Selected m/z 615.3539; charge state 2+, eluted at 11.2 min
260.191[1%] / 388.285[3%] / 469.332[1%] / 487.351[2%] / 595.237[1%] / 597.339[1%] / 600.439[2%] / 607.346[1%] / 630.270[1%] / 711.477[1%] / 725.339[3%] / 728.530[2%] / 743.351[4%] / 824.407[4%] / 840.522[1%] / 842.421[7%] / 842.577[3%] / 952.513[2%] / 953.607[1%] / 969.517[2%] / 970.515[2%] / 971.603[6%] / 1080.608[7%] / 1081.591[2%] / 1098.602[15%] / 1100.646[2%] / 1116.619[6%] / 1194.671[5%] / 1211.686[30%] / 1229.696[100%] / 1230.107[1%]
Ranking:
1. EEENKLVKKI, 99%
Chemical formula: C54H96N14O18; Calculated monoisotopic mass: 1228.7027 Da; Precursor mass error: -7.7 ppm
Fragment annotation:
260.191,y2 +KI
388.285,y3 +K
487.351,y4 +V
600.439,y5 +L
728.530,y6 +K
842.577,y7 +N
971.603,y8 +E
1100.646,y9 +E
630.270,b5
743.351,b6 +L
842.421,b7 +V
970.515,b8 +K
1098.602,b9 +K
711.477,y6-17
953.607,y8-18
725.339,b6-18
824.407,b7-18
952.513,b8-18
1080.608,b9-18
1081.591,b9-17
1229.696,precursor

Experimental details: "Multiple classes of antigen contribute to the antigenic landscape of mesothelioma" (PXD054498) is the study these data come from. Biological source: Homo sapiens. The study maps the HLA class I immunopeptidome of mesothelioma to find candidate vaccine antigens such as cancer-testis antigens, endogenous retrovirus peptides and modified peptides. This deposit holds four pleural effusion cell samples, one per patient with epithelioid mesothelioma, each analysed once; there is no control group. Pleural effusion cells lysed; HLA class I complexes immunoprecipitated with W6/32 on Protein A resin, eluted with 10% acetic acid, filtered through a 5 kDa cutoff; Evosep One Whisper 20 SPD, timsTOF Pro 2 DDA with iRT peptides. Conditions of this sample: material: pleural effusion cells; clinical group: epithelioid malignant pleural mesothelioma; extract: HLA class I peptides (W6/32 immunoprecipitation). No protease was used to prepare these peptides. Acquisition was done on Bruker Daltonics timsTOF series.